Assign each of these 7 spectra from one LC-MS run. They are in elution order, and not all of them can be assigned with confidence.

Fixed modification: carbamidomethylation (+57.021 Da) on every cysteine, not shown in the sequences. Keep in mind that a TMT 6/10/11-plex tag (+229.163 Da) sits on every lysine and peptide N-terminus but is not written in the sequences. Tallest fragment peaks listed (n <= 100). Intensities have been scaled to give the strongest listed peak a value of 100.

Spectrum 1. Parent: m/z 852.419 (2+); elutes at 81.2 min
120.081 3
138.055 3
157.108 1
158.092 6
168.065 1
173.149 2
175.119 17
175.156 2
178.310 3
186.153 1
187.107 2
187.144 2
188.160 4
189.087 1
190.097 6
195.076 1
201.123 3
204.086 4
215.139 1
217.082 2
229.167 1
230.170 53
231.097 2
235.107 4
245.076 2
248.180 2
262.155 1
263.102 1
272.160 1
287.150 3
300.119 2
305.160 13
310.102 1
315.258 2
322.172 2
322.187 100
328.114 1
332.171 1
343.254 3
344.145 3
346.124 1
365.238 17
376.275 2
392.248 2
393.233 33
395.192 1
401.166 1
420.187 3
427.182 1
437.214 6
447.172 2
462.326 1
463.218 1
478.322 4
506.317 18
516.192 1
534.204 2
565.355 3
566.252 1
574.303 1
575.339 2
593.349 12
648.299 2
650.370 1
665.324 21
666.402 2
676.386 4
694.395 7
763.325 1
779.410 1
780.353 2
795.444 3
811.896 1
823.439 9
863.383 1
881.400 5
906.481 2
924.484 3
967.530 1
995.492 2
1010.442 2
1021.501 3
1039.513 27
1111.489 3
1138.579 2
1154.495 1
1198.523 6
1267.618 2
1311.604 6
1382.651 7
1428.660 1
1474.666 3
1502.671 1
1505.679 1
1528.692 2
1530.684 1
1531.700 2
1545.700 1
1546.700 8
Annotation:
m/z 175.119: y1 +R
m/z 322.187: y2 +F
m/z 437.214: y3 +D
m/z 566.252: y4 +E
m/z 665.324: y5 +V
m/z 780.353: y6 +D
m/z 881.400: y7 +T
m/z 1010.442: y8 +E
m/z 1111.489: y9 +T
m/z 1198.523: y10 +S
m/z 1311.604: y11 +L
m/z 393.233: b1 +Y
m/z 506.317: b2 +L
m/z 593.349: b3 +S
m/z 694.395: b4 +T
m/z 823.439: b5 +E
m/z 924.484: b6 +T
m/z 1039.513: b7 +D
m/z 1138.579: b8 +V
m/z 1267.618: b9 +E
m/z 1382.651: b10 +D
m/z 157.108: y1-18
m/z 158.092: y1-17
m/z 305.160: y2-17
m/z 420.187: y3-17
m/z 648.299: y5-17
m/z 763.325: y6-17
m/z 863.383: y7-18
m/z 575.339: b3-18
m/z 676.386: b4-18
m/z 906.481: b6-18
m/z 1021.501: b7-18
m/z 365.238: a1
m/z 478.322: a2
m/z 565.355: a3
m/z 666.402: a4
m/z 795.444: a5
m/z 189.087: internal-ST
m/z 201.123: internal-LS
m/z 217.082: internal-TD
m/z 231.097: internal-TE
m/z 235.107: internal-DF-28
m/z 245.076: internal-ED
m/z 263.102: internal-DF
m/z 328.114: internal-ETD-18
m/z 344.145: internal-DVE
m/z 346.124: internal-ETD
m/z 447.172: internal-TETD
m/z 120.081: immonium F
m/z 230.170: whole tag
Peptide: YLSTETDVEDFR, secure
Modifications: only the fixed ones; Cleavage: one end was not made by the enzyme; Order not shown by the fragments: none

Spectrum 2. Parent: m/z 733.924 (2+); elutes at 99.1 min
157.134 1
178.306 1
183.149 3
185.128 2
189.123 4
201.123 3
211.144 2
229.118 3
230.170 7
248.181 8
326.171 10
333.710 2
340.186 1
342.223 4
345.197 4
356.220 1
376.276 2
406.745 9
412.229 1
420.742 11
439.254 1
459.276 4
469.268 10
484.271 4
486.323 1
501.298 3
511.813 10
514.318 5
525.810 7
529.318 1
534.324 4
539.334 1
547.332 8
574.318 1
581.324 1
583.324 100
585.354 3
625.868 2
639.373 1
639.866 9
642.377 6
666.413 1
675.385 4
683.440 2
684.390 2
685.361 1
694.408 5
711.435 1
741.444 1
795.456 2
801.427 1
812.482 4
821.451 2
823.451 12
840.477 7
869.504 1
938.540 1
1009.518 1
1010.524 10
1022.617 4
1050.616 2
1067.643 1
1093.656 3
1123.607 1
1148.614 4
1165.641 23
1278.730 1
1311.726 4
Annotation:
m/z 189.123: y2 +AV
m/z 869.504: y8
m/z 345.197: b1 +D
m/z 501.298: b2 +R
m/z 711.435: b4 +PI
m/z 840.477: b5 +E
m/z 420.742: b5^2
m/z 469.268: b6^2 +P
m/z 1050.616: b7 +L
m/z 525.810: b7^2
m/z 1165.641: b8 +D
m/z 583.324: b8^2
m/z 1278.730: b9 +L
m/z 639.866: b9^2
m/z 675.385: b10^2 +A
m/z 484.271: b2-17
m/z 581.324: b3-17
m/z 694.408: b4-17
m/z 823.451: b5-17
m/z 412.229: b5-17^2
m/z 1148.614: b8-17
m/z 574.318: b8-18^2
m/z 683.440: a4
m/z 812.482: a5
m/z 1022.617: a7
m/z 157.134: internal-LA-28
m/z 183.149: internal-PI-28
m/z 185.128: internal-LA
m/z 201.123: internal-LD-28
m/z 211.144: internal-PI
m/z 229.118: internal-LD
m/z 326.171: internal-PLD
m/z 340.186: internal-PIE
m/z 439.254: internal-PLDL
m/z 230.170: whole tag
Peptide: DRPIEPLDLAV, secure
Modifications: only the fixed ones; Cleavage: one end was not made by the enzyme; Order not shown by the fragments: none

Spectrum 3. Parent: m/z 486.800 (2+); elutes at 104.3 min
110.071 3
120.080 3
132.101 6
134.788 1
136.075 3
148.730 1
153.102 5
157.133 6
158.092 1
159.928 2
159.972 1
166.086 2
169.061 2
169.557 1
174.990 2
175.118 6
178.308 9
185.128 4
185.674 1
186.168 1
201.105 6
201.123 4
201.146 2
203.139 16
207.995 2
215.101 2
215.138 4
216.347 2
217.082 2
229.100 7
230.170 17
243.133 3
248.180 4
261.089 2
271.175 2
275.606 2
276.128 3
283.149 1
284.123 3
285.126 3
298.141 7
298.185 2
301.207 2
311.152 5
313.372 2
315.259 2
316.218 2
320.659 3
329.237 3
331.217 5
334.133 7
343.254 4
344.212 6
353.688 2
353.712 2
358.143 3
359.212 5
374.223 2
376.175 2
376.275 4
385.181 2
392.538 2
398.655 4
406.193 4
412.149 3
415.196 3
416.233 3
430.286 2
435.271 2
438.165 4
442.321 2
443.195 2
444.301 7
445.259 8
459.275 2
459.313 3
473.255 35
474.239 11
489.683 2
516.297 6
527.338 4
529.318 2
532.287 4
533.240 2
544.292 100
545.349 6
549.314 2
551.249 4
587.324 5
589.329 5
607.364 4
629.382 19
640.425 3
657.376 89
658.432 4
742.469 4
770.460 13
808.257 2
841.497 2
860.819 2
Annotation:
m/z 132.101: y1 +L
m/z 203.139: y2 +A
m/z 629.382: y6
m/z 344.212: b1 +N
m/z 473.255: b2 +E
m/z 544.292: b3 +A
m/z 657.376: b4 +L
m/z 770.460: b5 +I
m/z 841.497: b6 +A
m/z 185.128: y2-18
m/z 445.259: a2
m/z 516.297: a3
m/z 742.469: a5
m/z 230.170: whole tag
Peptide: NEALIAL, probable
Modifications: only the fixed ones; Cleavage: one end was not made by the enzyme; Order not shown by the fragments: none

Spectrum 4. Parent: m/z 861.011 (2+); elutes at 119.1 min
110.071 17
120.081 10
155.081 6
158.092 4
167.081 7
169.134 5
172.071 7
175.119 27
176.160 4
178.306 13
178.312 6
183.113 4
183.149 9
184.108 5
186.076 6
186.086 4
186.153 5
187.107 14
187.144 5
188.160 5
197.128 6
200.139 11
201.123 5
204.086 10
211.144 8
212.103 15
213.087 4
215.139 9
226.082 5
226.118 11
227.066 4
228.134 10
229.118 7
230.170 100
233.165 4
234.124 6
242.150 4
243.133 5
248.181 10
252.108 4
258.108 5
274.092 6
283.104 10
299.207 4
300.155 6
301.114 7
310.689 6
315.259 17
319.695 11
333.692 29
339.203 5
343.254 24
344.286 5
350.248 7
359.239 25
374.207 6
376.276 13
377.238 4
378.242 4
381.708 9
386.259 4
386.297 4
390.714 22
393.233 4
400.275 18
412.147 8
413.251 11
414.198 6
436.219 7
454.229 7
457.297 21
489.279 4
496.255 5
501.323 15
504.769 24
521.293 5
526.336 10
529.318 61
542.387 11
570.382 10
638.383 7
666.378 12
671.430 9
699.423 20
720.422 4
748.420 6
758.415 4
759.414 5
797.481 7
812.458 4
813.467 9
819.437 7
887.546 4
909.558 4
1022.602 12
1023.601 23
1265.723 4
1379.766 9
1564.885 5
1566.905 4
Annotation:
m/z 175.119: y1 +R
m/z 359.239: y3 +AL
m/z 812.458: y8
m/z 1022.602: y10 +PI
m/z 343.254: b1 +L
m/z 457.297: b2 +N
m/z 570.382: b3 +L
m/z 699.423: b4 +E
m/z 909.558: b6 +PI
m/z 158.092: y1-17
m/z 315.259: a1
m/z 542.387: a3
m/z 671.430: a4
m/z 230.170: whole tag
Peptide: LNLEPIPGALDALR, secure
Modifications: only the fixed ones; Cleavage: one end was not made by the enzyme; Order not shown by the fragments: P5-I6, P7-D11, A12-L13

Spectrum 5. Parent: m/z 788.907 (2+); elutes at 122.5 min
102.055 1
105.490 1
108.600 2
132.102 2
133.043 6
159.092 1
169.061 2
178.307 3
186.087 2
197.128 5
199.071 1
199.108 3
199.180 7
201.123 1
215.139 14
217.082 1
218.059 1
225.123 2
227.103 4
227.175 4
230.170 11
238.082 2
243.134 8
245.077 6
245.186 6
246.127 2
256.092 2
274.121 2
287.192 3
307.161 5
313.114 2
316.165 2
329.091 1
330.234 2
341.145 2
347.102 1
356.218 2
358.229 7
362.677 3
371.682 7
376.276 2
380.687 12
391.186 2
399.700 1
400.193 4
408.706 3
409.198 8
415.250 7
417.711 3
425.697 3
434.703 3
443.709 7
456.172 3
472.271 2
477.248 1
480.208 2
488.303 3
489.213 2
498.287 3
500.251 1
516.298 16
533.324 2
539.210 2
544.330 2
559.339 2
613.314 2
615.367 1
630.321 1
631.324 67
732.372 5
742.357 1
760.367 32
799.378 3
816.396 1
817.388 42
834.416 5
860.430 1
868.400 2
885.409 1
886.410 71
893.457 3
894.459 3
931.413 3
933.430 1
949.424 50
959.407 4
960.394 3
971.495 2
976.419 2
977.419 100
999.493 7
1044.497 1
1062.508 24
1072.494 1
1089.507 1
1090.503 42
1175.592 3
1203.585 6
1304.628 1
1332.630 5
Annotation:
m/z 132.102: y1 +L
m/z 245.186: y2 +I
m/z 287.192: b1 +G
m/z 358.229: b2 +A
m/z 415.250: b3 +G
m/z 516.298: b4 +T
m/z 631.324: b5 +D
m/z 760.367: b6 +E
m/z 817.388: b7 +G
m/z 977.419: b8 +C
m/z 1090.503: b9 +L
m/z 1203.585: b10 +I
m/z 1332.630: b11 +E
m/z 227.175: y2-18
m/z 356.218: y3-18
m/z 498.287: b4-18
m/z 613.314: b5-18
m/z 742.357: b6-18
m/z 799.378: b7-18
m/z 959.407: b8-18
m/z 1072.494: b9-18
m/z 330.234: a2
m/z 488.303: a4
m/z 732.372: a6
m/z 949.424: a8
m/z 1062.508: a9
m/z 1175.592: a10
m/z 1304.628: a11
m/z 199.071: internal-TD-18
m/z 215.139: internal-IE-28
m/z 217.082: internal-TD
m/z 218.059: internal-GC
m/z 225.123: internal-IE-18
m/z 243.134: internal-IE
m/z 245.077: internal-DE
m/z 246.127: internal-CL-28
m/z 274.121: internal-CL
m/z 329.091: internal-EGC-18
m/z 347.102: internal-EGC
m/z 102.055: immonium E
m/z 133.043: immonium C(cam)
m/z 230.170: whole tag
Peptide: GAGTDEGCLIEIL, secure
Modifications: only the fixed ones; Cleavage: one end was not made by the enzyme; Order not shown by the fragments: none

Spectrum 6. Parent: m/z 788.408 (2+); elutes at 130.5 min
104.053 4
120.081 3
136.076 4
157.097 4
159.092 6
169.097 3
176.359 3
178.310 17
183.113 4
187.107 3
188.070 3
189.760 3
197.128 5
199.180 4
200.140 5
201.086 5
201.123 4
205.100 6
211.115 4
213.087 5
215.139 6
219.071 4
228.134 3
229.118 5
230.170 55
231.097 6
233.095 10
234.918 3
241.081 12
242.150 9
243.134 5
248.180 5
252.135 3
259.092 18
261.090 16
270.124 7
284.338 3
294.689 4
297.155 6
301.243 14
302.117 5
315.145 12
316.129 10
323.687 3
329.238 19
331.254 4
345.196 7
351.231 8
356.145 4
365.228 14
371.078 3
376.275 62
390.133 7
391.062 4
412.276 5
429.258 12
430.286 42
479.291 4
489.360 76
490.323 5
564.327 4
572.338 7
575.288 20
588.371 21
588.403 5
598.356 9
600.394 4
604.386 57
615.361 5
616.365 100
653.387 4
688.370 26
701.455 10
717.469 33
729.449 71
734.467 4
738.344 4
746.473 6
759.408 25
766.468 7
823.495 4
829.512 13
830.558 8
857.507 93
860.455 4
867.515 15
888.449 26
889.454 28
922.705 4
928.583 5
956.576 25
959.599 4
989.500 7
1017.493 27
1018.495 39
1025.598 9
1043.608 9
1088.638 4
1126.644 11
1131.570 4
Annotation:
m/z 205.100: y1 +W
m/z 345.196: b1 +D
m/z 575.288: b3 +TE
m/z 688.370: b4 +L
m/z 759.408: b5 +A
m/z 888.449: b6 +E
m/z 1017.493: b7 +E
m/z 315.145: y2-18
m/z 316.129: y2-17
m/z 860.455: a6
m/z 989.500: a7
m/z 159.092: immonium W
m/z 230.170: whole tag
m/z 889.454: b6 13C
Peptide: DTELAEELLQW, uncertain

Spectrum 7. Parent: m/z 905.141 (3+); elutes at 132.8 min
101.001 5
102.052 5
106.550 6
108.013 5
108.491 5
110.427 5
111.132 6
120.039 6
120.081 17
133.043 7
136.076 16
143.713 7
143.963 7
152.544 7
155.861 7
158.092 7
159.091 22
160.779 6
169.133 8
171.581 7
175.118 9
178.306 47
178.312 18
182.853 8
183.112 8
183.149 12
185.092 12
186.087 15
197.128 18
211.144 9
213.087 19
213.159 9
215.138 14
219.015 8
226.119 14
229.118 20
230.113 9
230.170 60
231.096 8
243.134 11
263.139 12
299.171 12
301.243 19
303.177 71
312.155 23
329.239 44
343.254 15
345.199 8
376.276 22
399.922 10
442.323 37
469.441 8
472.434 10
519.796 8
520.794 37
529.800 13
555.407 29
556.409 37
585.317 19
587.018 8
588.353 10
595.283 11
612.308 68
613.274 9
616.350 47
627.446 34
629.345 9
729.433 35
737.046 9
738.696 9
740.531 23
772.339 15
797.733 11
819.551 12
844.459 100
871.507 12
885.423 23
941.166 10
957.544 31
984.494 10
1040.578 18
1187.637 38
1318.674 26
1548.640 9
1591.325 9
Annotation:
m/z 175.118: y1 +R
m/z 303.177: y2 +Q
m/z 612.308: y5 +PPD
m/z 772.339: y6 +C
m/z 885.423: y7 +L
m/z 984.494: y8 +V
m/z 616.350: b4
m/z 729.433: b5 +L
m/z 844.459: b6 +D
m/z 957.544: b7 +L
m/z 1187.637: b9 +TE
m/z 1318.674: b10 +M
m/z 158.092: y1-17
m/z 595.283: y5-17
m/z 1040.578: b8-18
m/z 588.353: a4
m/z 299.171: internal-IGQ
m/z 133.043: immonium C(cam)
m/z 230.170: whole tag
Peptide: SEGILDLTEMIGQLVLCPPDQR, secure
Modifications: only the fixed ones; Cleavage: one end was not made by the enzyme; Order not shown by the fragments: S1-I4, T8-E9, I11-L14, P18-D20

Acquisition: The sample comes from Mus musculus. Recorded for this sample: material: jejunal tissue. Digest: trypsin. Instrument used: Orbitrap Fusion Lumos. Fragmentation used: HCD.